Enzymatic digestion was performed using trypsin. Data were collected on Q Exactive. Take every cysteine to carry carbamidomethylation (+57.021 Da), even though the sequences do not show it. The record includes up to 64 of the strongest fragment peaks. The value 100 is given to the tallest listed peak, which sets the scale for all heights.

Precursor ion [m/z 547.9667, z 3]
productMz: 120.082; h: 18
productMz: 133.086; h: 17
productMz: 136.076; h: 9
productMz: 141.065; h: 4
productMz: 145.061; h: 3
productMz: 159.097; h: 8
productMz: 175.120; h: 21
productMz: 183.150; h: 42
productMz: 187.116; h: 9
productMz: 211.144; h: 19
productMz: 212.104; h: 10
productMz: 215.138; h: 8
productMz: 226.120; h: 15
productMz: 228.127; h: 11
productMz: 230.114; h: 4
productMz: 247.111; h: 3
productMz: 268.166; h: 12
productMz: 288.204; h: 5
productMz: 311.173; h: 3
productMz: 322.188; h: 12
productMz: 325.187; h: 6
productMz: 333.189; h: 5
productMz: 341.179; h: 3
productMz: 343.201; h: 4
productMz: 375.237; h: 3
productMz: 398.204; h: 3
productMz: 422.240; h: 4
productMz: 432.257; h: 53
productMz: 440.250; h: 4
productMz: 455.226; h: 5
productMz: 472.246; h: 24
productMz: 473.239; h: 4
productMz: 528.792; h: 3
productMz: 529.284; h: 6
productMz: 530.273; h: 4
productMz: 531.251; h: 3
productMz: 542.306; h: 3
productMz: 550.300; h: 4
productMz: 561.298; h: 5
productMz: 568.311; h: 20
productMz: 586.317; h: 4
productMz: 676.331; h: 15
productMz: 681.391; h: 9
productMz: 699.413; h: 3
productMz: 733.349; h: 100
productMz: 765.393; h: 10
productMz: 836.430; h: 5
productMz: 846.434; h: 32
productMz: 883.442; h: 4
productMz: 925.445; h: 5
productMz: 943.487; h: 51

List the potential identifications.
GSVQTIIPLGEN(deam)GSLR
Certainty: 98%

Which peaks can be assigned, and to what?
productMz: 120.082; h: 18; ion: unknown
productMz: 133.086; h: 17; ion: unknown
productMz: 136.076; h: 9; ion: unknown
productMz: 141.065; h: 4; ion: unknown
productMz: 145.061; h: 3; ion: b2
productMz: 159.097; h: 8; ion: unknown
productMz: 175.120; h: 21; ion: y1
productMz: 183.150; h: 42; ion: internal-IP-CO
productMz: 187.116; h: 9; ion: unknown
productMz: 211.144; h: 19; ion: internal-IP
productMz: 212.104; h: 10; ion: internal-QT-H2O
productMz: 215.138; h: 8; ion: internal-TI
productMz: 226.120; h: 15; ion: b3-H2O
productMz: 228.127; h: 11; ion: unknown
productMz: 230.114; h: 4; ion: internal-QT
productMz: 247.111; h: 3; ion: unknown
productMz: 268.166; h: 12; ion: internal-PLG
productMz: 288.204; h: 5; ion: y2
productMz: 311.173; h: 3; ion: unknown
productMz: 322.188; h: 12; ion: unknown
productMz: 325.187; h: 6; ion: internal-QTI-H2O
productMz: 333.189; h: 5; ion: unknown
productMz: 341.179; h: 3; ion: unknown
productMz: 343.201; h: 4; ion: internal-QTI
productMz: 375.237; h: 3; ion: y3
productMz: 398.204; h: 3; ion: unknown
productMz: 422.240; h: 4; ion: unknown
productMz: 432.257; h: 53; ion: y4
productMz: 440.250; h: 4; ion: unknown
productMz: 455.226; h: 5; ion: b5-H2O
productMz: 472.246; h: 24; ion: y9++
productMz: 473.239; h: 4; ion: b5
productMz: 528.792; h: 3; ion: y10++
productMz: 529.284; h: 6; ion: unknown
productMz: 530.273; h: 4; ion: unknown
productMz: 531.251; h: 3; ion: unknown
productMz: 542.306; h: 3; ion: unknown
productMz: 550.300; h: 4; ion: unknown
productMz: 561.298; h: 5; ion: unknown
productMz: 568.311; h: 20; ion: b6-H2O
productMz: 586.317; h: 4; ion: b6
productMz: 676.331; h: 15; ion: y6
productMz: 681.391; h: 9; ion: b7-H2O
productMz: 699.413; h: 3; ion: b7
productMz: 733.349; h: 100; ion: y7
productMz: 765.393; h: 10; ion: unknown
productMz: 836.430; h: 5; ion: unknown
productMz: 846.434; h: 32; ion: y8
productMz: 883.442; h: 4; ion: unknown
productMz: 925.445; h: 5; ion: unknown
productMz: 943.487; h: 51; ion: y9

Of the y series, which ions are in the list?
y1, y2, y3, y4, y6, y7, y8, y9 and y10.

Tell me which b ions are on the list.
b2, b5, b6 and b7.

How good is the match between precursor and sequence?
The mass error is +3.0 ppm, as the calculated m/z is 547.9651.